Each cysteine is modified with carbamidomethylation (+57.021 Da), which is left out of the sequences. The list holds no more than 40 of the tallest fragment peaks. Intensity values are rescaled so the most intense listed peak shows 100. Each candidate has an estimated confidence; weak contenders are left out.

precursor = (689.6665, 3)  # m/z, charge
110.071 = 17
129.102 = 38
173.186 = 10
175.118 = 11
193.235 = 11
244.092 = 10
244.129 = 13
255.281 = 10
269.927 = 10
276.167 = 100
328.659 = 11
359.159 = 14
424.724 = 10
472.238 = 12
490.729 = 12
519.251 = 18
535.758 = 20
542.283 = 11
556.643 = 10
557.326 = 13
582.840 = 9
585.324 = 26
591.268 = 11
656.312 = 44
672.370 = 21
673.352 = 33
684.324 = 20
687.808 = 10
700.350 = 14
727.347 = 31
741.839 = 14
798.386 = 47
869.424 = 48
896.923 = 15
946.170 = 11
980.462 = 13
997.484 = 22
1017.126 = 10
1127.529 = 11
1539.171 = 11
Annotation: 175.118 -> y(1) +R, 276.167 -> y(2) +T, 519.251 -> y(4) +QD, 656.312 -> y(5) +H, 328.659 -> y(5)^2+, 727.347 -> y(6) +A, 798.386 -> y(7) +A, 869.424 -> y(8) +A, 997.484 -> y(9) +Q, 684.324 -> y(12)^2+ +QNQ, 741.839 -> y(13)^2+ +D, 244.129 -> b(2) +KD, 359.159 -> b(3) +D, 472.238 -> b(4) +L, 585.324 -> b(5) +I, 700.350 -> b(6) +D, 535.758 -> b(9)^2+ +QNQ, 980.462 -> y(9)-17, 490.729 -> y(9)-17^2+, 557.326 -> a(5), 244.092 -> int. DQ, 110.071 -> imm H
Ranked matches:
* KDDLIDQNQQAAAHQDTR [99%]
PTMs: none
Precursor mass error: -0.0 ppm
Explained intensity: 68%
From protein: Protein translocase subunit SecA (secA, A0A0T7APW0)
Neutral mass: 2065.978 Da
Order not fixed by the main ion series: K1-D2, Q7-Q9, Q15-D16

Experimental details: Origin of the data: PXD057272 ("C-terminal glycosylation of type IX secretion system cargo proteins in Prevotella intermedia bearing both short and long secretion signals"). Species sampled: Prevotella intermedia ATCC 25611 = DSM 20706. Experimental condition: strain: ATCC 25611; medium: brain-heart infusion and tryptic soy broth with hemin, vitamin K and cysteine; time: 24 h growth. Enzyme used for proteolysis: trypsin. Run on Orbitrap Fusion Lumos.